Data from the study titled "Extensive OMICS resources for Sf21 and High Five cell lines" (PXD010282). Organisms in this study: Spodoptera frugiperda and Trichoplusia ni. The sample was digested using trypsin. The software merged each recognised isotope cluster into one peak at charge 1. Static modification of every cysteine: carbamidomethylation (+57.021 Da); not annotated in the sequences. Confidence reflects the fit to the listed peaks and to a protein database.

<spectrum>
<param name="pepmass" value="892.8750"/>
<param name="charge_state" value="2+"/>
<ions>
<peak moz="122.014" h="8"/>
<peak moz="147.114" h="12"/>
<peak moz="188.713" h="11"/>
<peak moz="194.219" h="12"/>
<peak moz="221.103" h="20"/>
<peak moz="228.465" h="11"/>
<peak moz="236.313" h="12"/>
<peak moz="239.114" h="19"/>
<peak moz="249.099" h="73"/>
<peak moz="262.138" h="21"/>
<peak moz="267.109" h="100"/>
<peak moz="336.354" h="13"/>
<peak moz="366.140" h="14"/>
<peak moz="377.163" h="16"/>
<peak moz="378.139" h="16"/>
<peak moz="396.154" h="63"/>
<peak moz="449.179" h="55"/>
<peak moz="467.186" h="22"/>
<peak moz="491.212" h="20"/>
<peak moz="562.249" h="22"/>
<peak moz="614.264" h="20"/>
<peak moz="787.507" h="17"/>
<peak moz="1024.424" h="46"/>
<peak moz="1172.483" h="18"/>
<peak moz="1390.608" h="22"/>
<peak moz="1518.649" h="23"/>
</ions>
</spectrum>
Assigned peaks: y1 +K = 147.114, y2 +D = 262.138, y3 +D = 377.163, y4 +N = 491.212, y5 +A = 562.249, y9 = 1024.424, y13 = 1518.649, b2 +EH = 267.109, b3 +E = 396.154, b4 +A = 467.186, b5 +F = 614.264, b2-18 = 249.099, b3-18 = 378.139, b4-18 = 449.179, a2 = 239.114
Best hit: EHEAFFTTMEANDDK
Confidence: confident
Modifications: none; Formula: C76H109N19O29S; Error: -0.3 ppm; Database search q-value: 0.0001; Protein: Spectrin beta chain (LOC113495669, A0A7E5VQ84); Measured neutral mass: 1783.735 Da; Order not fixed by the main ion series: E1-H2, T7-E10